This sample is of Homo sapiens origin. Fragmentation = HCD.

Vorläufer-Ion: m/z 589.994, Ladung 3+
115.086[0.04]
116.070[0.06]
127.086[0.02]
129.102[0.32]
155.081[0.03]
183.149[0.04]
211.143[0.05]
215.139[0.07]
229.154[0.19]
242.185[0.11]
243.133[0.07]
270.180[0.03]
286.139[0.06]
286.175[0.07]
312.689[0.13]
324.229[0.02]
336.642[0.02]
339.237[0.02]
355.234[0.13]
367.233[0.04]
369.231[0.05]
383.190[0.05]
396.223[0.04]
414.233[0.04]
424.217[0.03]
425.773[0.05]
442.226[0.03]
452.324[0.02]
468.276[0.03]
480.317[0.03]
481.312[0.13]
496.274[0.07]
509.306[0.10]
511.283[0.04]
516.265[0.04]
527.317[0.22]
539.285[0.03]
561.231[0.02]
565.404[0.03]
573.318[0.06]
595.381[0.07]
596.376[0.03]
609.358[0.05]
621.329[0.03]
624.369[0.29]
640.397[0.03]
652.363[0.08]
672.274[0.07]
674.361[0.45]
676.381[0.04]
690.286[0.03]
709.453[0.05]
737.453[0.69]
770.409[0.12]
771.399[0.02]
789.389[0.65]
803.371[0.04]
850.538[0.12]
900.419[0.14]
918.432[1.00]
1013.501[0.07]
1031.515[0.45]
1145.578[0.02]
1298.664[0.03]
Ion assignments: 127.09 [internal GP-CO]; 155.08 [internal GP]; 211.14 [y2-H2O]; 215.14 [internal LE-CO]; 229.15 [y2]; 242.19 [b2]; 243.13 [internal LE]; 286.14 [internal IGD]; 286.18 [y3]; 312.69 [b6 2+]; 324.23 [internal PLL]; 369.23 [b7 2+]; 383.19 [internal IGDP]; 414.23 [internal KIGD]; 425.77 [b8 2+]; 509.31 [b5-H2O]; 516.27 [y9 2+]; 527.32 [b5]; 573.32 [y5]; 596.38 [a6]; 621.33 [y11 2+]; 624.37 [b6]; 674.36 [y6]; 676.38 [b12 2+]; 709.45 [a7]; 737.45 [b7]; 770.41 [b14 2+]; 789.39 [y7]; 850.54 [b8]; 900.42 [y8-H2O]; 918.43 [y8]; 1013.50 [y9-H2O]; 1031.52 [y9]
Ranked matches:
* IKIGDPLLEDTRMGPL [confident]
Matched intensity: 77%; Bond coverage: 11 of 15; From protein: 4-trimethylaminobutyraldehyde dehydrogenase (ALDH9A1, P49189); Residues: 315-330; Precursor neutral mass: 1766.960 Da